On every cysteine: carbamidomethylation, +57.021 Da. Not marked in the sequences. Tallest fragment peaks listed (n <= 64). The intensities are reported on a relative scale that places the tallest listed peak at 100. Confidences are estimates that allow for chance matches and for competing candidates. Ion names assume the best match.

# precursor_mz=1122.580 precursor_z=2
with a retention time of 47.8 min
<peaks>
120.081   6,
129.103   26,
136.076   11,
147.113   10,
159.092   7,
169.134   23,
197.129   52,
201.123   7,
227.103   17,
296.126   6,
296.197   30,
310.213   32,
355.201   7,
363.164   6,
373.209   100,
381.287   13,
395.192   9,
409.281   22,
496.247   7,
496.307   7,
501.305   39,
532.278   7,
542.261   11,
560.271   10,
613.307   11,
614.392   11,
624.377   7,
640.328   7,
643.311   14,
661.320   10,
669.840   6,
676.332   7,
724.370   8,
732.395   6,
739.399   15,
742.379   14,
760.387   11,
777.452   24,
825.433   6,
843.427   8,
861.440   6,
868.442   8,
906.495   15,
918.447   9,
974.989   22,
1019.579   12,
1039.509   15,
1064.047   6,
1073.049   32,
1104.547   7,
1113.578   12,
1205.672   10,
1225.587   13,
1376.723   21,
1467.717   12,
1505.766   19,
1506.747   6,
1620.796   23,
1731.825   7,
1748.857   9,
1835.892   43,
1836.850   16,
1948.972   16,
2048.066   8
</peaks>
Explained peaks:
ion	m/z
y1	147.113
y3	373.209
y4	501.305
y5	614.392
y6	777.452
y7	906.495
y8	1019.579
y11	1376.723
y12	1505.766
y13	1620.796
y14	1748.857
y15	1835.892
y15^2	918.447
y16	1948.972
y16^2	974.989
y18^2	1073.049
b2	197.129
b3	296.197
b4	409.281
b6	624.377
b7	739.399
b8	868.442
b10	1039.509
b11	1225.587
b13	1467.717
y1-H2O	129.103
y3-H2O	355.201
y14-NH3	1731.825
y18-H2O^2	1064.047
a2	169.134
a4	381.287
precursor-H2O^2	1113.578
int. LS	201.123
int. PE	227.103
int. PVL	310.213
int. PVLSQD	640.328
imm. Y	136.076
imm. W	159.092
Proposed peptide: VPVLSQDEGNWLEYLKPEK
ID confidence: very strong
Modifications: none; Cleavages seen: 16 of 18; Source protein: NAD(P)H-hydrate epimerase (NNR1, P40165); Organism: Saccharomyces cerevisiae; Observed mass: 2243.145 Da

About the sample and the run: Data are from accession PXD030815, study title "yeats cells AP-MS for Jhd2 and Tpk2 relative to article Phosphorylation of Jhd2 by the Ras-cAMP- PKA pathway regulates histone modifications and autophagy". The sample derives from Saccharomyces cerevisiae. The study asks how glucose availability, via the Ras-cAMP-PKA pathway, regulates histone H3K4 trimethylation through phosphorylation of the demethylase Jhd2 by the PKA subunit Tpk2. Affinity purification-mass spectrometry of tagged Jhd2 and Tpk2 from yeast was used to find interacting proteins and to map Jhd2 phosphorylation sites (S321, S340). Sample conditions: material: affinity-purified protein complexes from cell lysate; medium: YPD rich medium; time: grown to OD600 1.0; extract: anti-FLAG or IgG bead affinity purification, on-bead trypsin digest. Proteins were proteolysed with trypsin. The measurements used Q Exactive HF as the mass spectrometer and HCD for fragmentation.